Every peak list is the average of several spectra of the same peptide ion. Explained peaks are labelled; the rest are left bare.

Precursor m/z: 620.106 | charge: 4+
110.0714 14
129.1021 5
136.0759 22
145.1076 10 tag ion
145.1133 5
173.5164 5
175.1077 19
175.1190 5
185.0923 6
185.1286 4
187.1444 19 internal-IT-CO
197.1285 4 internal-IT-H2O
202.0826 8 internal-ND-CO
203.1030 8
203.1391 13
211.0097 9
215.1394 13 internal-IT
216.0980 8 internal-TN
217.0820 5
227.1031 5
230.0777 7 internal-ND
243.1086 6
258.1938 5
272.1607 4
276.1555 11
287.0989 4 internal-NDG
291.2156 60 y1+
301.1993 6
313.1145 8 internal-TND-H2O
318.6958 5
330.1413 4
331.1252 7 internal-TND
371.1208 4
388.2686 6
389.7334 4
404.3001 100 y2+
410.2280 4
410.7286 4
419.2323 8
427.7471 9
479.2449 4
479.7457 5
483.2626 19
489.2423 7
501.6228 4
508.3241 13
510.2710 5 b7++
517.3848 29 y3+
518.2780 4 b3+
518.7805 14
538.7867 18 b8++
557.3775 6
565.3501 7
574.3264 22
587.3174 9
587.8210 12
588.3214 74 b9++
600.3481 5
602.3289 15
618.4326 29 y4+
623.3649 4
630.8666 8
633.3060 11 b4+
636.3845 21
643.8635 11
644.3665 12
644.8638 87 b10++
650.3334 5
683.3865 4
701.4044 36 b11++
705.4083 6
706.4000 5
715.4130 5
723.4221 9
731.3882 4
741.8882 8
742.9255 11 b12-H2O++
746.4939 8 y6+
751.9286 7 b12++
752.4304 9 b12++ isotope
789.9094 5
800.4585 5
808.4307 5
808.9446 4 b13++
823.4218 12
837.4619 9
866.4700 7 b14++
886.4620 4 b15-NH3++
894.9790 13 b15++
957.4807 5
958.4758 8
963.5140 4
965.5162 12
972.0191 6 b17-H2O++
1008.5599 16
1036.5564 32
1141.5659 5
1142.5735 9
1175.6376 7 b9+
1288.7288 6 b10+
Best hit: [iTRAQ4plex]-MIEDGK[iTRAQ4plex]GGVIITNDGATILK[iTRAQ4plex], probability 0.99
Mods: an iTRAQ 4-plex tag on the N-terminus, an iTRAQ 4-plex tag on K6 and an iTRAQ 4-plex tag on K20
Molecular formula: C100[13C]9H189N26[15N]3O33S
Bonds covered: 15 of 19

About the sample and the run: The sample was obtained from Plasmodium falciparum. The peptide ions were fragmented by HCD.